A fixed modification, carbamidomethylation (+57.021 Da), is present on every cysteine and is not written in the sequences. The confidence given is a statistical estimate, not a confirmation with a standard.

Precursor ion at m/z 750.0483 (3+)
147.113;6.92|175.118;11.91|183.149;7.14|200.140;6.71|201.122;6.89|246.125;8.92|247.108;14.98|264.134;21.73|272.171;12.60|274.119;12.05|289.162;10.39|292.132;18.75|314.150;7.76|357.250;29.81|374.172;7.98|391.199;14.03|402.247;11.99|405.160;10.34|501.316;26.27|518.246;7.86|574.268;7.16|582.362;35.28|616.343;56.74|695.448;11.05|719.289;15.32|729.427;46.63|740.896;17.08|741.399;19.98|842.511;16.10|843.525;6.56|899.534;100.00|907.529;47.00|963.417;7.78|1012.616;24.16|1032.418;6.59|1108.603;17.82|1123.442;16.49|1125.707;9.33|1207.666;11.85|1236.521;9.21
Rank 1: STQSEADPFCLLGLLDVLNR (99%)
Modified residues: only the fixed ones
Chemical formula: C97H158N26O33S
Theoretical neutral mass: 2247.1205 Da
Precursor error: +1.1 ppm
Bonds covered: 12 of 19
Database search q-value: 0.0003
What each peak is:
175.118,y1
289.162,y2
402.247,y3
405.160,internal PFC
501.316,y4
518.246,internal PFCL
616.343,y5
719.289,b7
729.427,y6
842.511,y7
899.534,y8
963.417,b9
1012.616,y9
1123.442,b10
1125.707,y10
1236.521,b11

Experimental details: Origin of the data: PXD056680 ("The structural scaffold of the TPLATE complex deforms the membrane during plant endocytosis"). Sample: Arabidopsis thaliana. Purified TPLATE complex crosslinked with DSSO in solution, reduced, alkylated, Trypsin/LysC digested; nanoLC on 50 cm μPAC C18 column, Orbitrap Fusion Lumos data-dependent acquisition with stepped HCD. The proteins underwent trypsin digestion.